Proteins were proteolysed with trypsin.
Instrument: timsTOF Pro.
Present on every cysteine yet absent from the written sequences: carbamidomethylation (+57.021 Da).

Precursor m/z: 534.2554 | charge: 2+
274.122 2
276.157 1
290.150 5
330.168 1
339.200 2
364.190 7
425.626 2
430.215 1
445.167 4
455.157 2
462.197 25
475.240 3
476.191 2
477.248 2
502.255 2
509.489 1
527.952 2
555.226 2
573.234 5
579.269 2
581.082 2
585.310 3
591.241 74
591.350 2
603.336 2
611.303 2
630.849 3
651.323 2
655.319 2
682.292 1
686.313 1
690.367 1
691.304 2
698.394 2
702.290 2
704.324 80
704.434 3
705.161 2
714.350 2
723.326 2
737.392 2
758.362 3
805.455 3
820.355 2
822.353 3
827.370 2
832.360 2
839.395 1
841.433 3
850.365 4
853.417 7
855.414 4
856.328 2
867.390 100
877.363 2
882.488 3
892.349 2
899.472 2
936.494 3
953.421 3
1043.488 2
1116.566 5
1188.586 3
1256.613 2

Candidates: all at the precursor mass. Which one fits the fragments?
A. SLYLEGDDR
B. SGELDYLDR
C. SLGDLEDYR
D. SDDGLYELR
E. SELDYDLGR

A, i.e. SLYLEGDDR. Totals of matched b and y ions: 6 for A, 1 for B, 1 for C, 0 for D and 1 for E.

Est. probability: 99%
Identified fragments:
290.150  y2
364.190  b3
445.167  y4-NH3
462.197  y4
573.234  y5-H2O
591.241  y5
686.313  y6-H2O
704.324  y6
850.365  y7-NH3
867.390  y7